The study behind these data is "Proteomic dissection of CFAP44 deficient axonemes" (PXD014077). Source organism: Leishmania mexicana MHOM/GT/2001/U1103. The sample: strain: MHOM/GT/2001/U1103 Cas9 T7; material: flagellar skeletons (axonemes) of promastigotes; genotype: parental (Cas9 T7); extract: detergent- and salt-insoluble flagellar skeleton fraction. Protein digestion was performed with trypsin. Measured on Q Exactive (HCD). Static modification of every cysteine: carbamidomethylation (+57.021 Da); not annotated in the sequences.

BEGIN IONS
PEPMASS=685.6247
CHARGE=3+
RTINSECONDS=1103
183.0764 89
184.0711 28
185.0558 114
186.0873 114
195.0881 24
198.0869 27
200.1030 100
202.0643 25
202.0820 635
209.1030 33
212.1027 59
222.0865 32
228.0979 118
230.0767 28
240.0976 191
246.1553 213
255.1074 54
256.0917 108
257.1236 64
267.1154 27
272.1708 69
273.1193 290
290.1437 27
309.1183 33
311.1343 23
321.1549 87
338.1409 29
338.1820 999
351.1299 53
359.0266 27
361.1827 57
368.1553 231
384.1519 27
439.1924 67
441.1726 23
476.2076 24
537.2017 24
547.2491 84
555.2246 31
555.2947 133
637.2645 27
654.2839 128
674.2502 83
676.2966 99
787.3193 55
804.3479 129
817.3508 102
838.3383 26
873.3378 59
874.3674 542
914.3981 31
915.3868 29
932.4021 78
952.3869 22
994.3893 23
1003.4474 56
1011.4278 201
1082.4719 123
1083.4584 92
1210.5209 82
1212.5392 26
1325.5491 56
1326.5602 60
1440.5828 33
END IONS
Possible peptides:
#1 SNAQGSANDGAAHGYGSGDYR	near certain, 99%
Intensity explained: 62%
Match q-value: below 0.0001
Measured neutral mass: 2053.852 Da
Order not fixed by the main ion series: S1-N2, Q4-N8, G10-A11, G16-D19, Y20-R21
Matched peaks:
184.0711: b2-H2O+
185.0558: b2-NH3+
186.0873: int. NA
195.0881: int. HG
200.1030: int. AQ
202.0820: b2+
209.1030: int. AH
230.0767: int. ND
255.1074: b3-H2O+
256.0917: b3-NH3+
257.1236: int. AQG
273.1193: b3+
321.1549: y2-NH3+
338.1820: y2+
384.1519: b4-NH3+
441.1726: b5-NH3+
654.2839: y6+
817.3508: y7+
874.3674: y8+
1011.4278: y9+
1082.4719: y10+
1210.5209: y12+
1325.5491: y13+
1326.5602: y13+ isotope
1440.5828: b16-H2O+